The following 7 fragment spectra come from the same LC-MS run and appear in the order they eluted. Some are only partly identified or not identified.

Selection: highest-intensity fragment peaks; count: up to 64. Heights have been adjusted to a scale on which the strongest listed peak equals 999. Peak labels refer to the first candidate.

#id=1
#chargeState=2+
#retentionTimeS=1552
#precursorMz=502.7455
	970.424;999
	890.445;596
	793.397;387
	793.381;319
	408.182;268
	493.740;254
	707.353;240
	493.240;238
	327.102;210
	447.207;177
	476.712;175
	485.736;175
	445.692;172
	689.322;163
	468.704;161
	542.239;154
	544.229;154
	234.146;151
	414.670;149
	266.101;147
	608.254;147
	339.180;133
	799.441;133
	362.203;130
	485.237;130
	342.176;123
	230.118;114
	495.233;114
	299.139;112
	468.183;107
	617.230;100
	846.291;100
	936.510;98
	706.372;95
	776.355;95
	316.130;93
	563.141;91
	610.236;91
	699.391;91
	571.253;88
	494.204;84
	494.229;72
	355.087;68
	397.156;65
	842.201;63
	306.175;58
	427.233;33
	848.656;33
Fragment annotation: y9 at 890.445; y8 at 793.381; precursor-H2O^2 at 493.740; y5 at 493.240; y7-NH3 at 689.322; y2 at 234.146; y4 at 362.203; b3 at 299.139; y8-NH3 at 776.355; precursor-NH3^2 at 494.229
Proposed sequence: NPSNVMGASK
Probability correct: 99%

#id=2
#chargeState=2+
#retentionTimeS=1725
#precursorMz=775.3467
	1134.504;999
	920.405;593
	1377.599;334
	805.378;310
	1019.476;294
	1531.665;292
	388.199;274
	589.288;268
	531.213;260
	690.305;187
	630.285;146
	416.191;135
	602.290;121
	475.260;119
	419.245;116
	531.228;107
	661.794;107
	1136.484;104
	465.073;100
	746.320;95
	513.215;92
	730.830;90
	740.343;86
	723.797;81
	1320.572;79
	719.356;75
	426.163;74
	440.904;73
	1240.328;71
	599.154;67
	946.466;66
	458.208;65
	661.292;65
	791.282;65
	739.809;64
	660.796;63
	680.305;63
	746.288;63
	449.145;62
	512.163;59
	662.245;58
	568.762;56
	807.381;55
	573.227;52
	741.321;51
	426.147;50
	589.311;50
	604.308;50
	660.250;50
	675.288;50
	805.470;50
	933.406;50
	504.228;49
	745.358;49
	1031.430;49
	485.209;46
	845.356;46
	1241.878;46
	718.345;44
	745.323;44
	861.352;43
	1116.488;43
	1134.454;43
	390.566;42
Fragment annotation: y11 at 1134.504; y9 at 920.405; y13 at 1377.599; y8 at 805.378; y10 at 1019.476; a4 at 388.199; b5 at 531.213; b6 at 630.285; b4 at 416.191; a6 at 602.290; y5 at 475.260; b5-H2O at 513.215; y14-H2O^2 at 730.830; y12 at 1320.572; y12^2 iso1 at 661.292; y12^2 at 660.796; y13-H2O^2 at 680.305; y7 at 718.345; b7 at 745.323; y11-H2O at 1116.488
Proposed sequence: ATGWDVDSQN[Deamidated]GTAAR
Probability correct: 50%
Runners-up: ATGWDVDSQ[Deamidated]NGTAAR (45%)
The peaks do not settle the modification site.

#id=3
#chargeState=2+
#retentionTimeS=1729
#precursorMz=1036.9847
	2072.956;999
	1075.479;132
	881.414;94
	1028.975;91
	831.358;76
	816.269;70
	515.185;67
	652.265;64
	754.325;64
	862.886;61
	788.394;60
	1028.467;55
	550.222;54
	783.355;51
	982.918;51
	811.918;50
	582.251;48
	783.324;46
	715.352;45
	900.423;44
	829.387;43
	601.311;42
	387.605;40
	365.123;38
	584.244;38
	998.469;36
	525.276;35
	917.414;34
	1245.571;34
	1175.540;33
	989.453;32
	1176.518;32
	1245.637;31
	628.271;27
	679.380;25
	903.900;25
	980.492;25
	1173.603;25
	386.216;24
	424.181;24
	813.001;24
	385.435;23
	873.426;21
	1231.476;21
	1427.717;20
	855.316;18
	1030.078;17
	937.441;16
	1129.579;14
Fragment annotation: precursor at 2072.956; y10 at 1075.479; b9-H2O at 881.414; precursor-NH3^2 iso1 at 1028.975; precursor-NH3^2 at 1028.467; y6 at 715.352; y5 at 601.311; y8 at 917.414; y12 at 1245.571; b10-H2O at 980.492; y3 at 386.216
Proposed sequence: SINGNNDLAVSASN[Deamidated]NNTPNR
Probability correct: 70%

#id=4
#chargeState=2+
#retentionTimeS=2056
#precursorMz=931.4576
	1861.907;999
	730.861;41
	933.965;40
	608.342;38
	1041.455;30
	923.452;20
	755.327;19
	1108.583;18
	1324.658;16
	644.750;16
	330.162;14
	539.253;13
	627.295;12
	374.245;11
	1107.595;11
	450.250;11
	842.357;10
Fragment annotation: precursor at 1861.907; y13^2 at 730.861; y5 at 608.342; b10 at 1041.455; b7 at 755.327; b5 at 539.253; y3 at 374.245; y10 at 1107.595; b8 at 842.357
Proposed sequence: SSNLHSESAQNVFSVQK
Probability correct: 90%

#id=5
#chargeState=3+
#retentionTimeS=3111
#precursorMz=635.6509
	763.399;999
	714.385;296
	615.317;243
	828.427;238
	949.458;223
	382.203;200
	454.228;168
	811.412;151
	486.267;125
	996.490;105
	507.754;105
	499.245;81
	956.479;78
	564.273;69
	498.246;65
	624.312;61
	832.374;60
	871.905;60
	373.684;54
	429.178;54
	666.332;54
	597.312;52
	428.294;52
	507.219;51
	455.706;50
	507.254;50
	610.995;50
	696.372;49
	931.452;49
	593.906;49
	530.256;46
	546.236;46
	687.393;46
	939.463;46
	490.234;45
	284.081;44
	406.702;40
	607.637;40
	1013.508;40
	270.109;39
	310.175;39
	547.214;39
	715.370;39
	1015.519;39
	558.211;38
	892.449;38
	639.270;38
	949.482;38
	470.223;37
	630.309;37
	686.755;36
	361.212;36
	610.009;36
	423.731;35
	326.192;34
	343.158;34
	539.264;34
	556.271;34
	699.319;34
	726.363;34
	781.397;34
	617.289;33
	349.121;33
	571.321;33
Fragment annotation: y6 at 763.399; b6 at 714.385; b5 at 615.317; b7 at 828.427; y8 at 949.458; y6^2 at 382.203; internal EPQV at 454.228; b7-NH3 at 811.412; b4-H2O at 486.267; b9-NH3 at 996.490; b8 at 956.479; b9-H2O^2 at 498.246; y6-NH3^2 at 373.684; y5 at 666.332; b5-H2O at 597.312; b9^2 at 507.254; b6-H2O at 696.372; y8-H2O at 931.452; y9-H2O^2 at 530.256; b8-NH3 at 939.463; b9 at 1013.508; y2 at 310.175; y7 at 892.449; b8-NH3^2 at 470.223; y9^2 at 539.264; internal PQVEY at 617.289
Proposed sequence: EFKVE[Dehydrated]VNQGEPQVEYK
Probability correct: 50%
Runners-up: E[Dehydrated]FKVEVNQGEPQVEYK (35%)
The peaks do not settle the modification site.

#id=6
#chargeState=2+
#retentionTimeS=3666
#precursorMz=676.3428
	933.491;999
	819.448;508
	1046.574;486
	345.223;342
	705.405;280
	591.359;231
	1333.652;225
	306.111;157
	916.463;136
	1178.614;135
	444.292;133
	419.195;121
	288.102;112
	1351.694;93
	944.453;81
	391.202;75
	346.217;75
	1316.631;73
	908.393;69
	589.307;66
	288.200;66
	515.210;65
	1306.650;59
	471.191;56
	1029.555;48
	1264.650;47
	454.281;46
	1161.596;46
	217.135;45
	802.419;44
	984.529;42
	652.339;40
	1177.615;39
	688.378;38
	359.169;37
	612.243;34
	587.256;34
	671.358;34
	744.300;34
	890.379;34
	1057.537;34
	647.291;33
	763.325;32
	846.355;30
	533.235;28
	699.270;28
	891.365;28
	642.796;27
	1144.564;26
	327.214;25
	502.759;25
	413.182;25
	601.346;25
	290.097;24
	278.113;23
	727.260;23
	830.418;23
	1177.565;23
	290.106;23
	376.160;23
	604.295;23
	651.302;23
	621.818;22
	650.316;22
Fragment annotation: y8 at 933.491; y7 at 819.448; y9 at 1046.574; y3 at 345.223; y6 at 705.405; y5 at 591.359; b3 at 306.111; y8-NH3 at 916.463; y4 at 444.292; b4 at 419.195; b3-H2O at 288.102; a4 at 391.202; b8 at 908.393; y10^2 at 589.307; y2 at 288.200; y9-NH3 at 1029.555; y11 at 1264.650; y7-NH3 at 802.419; y10 at 1177.615; y6-NH3 at 688.378; b7-NH3 at 744.300; b8-H2O at 890.379; b5 at 533.235; b8-NH3 at 891.365; y3-H2O at 327.214; a3 at 278.113; b11 at 1177.565; internal NNF at 376.160
Proposed sequence: SSMLNNNFVGLR
Probability correct: 99%

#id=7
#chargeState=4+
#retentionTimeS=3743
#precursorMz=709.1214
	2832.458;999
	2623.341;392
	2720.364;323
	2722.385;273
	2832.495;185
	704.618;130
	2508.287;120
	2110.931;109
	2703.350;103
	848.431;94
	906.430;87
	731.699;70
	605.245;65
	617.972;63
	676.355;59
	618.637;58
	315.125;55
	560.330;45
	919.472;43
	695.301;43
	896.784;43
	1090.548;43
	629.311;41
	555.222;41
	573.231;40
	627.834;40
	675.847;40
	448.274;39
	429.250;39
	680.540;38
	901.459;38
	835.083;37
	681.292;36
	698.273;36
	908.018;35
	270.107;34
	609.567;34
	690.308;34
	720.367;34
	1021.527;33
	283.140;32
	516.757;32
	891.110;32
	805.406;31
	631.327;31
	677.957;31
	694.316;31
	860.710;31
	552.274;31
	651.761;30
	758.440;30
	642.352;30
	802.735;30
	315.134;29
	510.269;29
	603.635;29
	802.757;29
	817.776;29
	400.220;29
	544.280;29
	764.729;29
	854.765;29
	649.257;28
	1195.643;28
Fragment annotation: no assignments
Proposed sequence: no reliable match

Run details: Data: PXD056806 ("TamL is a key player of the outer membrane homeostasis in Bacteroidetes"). Biological source: Flavobacterium johnsoniae. Sample details: medium: CYE medium. The peptides come from proteins digested with trypsin. MS used: timsTOF Pro.